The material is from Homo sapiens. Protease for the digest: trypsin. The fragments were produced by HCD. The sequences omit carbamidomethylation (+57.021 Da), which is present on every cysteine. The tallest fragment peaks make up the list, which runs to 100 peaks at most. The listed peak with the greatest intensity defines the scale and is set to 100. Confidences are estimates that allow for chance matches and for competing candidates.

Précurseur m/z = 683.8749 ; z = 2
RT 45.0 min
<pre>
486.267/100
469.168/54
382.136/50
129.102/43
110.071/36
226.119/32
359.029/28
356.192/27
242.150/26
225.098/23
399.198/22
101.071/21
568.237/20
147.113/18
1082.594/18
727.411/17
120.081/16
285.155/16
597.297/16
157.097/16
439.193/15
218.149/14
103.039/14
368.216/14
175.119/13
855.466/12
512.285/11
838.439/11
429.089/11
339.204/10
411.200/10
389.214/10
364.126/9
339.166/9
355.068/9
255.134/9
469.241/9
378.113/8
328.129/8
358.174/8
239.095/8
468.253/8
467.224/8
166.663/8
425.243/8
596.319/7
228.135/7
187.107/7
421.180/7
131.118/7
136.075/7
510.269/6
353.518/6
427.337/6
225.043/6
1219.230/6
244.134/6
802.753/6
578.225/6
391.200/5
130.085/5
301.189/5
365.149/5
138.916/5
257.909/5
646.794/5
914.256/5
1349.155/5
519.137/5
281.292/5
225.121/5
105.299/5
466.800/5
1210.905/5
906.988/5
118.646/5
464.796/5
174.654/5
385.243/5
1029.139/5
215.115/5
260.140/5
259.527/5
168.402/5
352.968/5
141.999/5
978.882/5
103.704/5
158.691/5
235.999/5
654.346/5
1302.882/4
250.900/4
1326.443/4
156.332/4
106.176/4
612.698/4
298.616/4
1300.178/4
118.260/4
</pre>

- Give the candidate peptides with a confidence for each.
  #1 (carb)-LQNLQLQPGNAK | 99%

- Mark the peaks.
  y1 147.113
y2 218.149
y4 389.214
y5 486.267
y7 727.411
y8 855.466
y10 1082.594
b1 157.097
b2 285.155
b3 399.198
b4 512.285
y1-17 130.085
y5-17 469.241
y6-17 597.297
y8-17 838.439
a1 129.102
int(LQP) 339.204
int(QNL) 356.192
imm(Q) 101.071

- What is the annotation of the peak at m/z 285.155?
  m/z 285.155 corresponds to b2, i.e. the first 2 residues (LQ), charge 1+.